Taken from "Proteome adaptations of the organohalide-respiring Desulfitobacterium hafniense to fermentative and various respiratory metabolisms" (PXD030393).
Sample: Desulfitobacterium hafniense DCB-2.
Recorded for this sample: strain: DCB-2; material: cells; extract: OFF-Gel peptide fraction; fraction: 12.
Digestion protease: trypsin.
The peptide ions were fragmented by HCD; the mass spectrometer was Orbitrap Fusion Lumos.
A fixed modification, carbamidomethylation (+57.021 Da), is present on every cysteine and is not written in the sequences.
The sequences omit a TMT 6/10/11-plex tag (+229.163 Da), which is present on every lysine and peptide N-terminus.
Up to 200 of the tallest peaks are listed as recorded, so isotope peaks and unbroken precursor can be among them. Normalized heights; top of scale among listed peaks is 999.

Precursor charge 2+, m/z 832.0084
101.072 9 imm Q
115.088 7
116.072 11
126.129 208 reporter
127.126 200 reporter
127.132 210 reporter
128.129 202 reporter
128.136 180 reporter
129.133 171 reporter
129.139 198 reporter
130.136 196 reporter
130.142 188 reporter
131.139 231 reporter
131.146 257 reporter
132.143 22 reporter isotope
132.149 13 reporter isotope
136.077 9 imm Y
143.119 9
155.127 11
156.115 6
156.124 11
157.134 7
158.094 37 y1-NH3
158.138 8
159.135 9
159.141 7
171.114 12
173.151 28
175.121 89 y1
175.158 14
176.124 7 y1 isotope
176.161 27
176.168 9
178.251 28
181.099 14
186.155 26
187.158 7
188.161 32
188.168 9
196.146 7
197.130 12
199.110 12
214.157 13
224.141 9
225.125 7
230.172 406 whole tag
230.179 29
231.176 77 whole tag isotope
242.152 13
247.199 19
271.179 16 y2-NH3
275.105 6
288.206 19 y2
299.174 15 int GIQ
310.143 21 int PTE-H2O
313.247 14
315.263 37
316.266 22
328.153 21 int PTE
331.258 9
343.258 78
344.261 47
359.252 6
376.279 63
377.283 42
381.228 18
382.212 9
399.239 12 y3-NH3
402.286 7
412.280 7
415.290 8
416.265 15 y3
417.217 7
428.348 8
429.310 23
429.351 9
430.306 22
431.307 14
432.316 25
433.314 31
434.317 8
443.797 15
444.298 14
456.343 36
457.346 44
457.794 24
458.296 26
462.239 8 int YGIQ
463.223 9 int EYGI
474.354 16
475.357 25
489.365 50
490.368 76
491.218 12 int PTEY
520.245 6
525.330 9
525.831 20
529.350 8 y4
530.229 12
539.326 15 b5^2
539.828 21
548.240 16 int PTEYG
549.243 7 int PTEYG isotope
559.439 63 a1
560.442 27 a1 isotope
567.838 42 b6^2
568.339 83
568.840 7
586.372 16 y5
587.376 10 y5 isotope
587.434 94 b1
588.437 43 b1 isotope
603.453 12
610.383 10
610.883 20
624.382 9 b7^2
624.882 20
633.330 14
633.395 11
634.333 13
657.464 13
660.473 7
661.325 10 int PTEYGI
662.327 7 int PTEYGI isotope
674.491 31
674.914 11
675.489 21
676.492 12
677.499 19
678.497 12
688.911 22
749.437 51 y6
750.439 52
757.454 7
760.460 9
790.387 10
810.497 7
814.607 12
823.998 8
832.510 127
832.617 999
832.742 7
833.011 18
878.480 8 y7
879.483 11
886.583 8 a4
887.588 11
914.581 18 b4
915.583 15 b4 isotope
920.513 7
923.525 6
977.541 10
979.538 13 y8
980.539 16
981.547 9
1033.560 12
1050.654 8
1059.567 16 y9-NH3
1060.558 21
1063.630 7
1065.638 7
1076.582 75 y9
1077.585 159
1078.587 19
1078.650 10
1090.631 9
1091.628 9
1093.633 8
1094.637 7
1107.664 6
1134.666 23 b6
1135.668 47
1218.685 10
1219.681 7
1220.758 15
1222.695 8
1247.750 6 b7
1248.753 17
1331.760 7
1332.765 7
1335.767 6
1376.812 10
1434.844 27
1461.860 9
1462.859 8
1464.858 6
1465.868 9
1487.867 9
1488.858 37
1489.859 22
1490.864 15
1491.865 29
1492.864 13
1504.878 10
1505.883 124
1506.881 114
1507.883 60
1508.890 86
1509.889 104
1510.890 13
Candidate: KPTEYGIQLR
Chance of being right: 99%
PTMs: only the fixed ones; Error: +9.1 ppm; Matched intensity: 47%; Bonds covered: 9 of 9; Protein: Small ribosomal subunit protein uS4 (rpsD, B8G1Z3); Protein positions: 50-59; Taxon: Desulfitobacterium hafniense; Observed mass: 1662.002 Da